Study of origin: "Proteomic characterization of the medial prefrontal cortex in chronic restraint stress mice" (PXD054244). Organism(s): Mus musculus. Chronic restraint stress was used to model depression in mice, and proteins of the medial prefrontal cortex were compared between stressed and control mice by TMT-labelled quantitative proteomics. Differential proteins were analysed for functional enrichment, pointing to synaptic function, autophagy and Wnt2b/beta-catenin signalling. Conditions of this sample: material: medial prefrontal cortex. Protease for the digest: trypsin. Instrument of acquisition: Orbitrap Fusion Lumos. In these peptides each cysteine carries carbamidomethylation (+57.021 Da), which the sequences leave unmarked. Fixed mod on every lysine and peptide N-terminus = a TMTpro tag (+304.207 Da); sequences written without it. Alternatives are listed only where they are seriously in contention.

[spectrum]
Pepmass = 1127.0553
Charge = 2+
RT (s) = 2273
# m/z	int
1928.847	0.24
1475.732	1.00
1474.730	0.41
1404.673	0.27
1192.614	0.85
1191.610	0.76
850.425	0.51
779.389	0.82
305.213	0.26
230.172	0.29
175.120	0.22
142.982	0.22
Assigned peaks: 1192.614 y10 isotope, 779.389 b5, 1191.610 y10, 850.425 b6, 1474.730 y13, 175.120 y1
Potential peptides:
* GSNTDAPDVMTGNCLLQR, 60%
* anything else, 40%
Precursor neutral mass: 2252.096 Da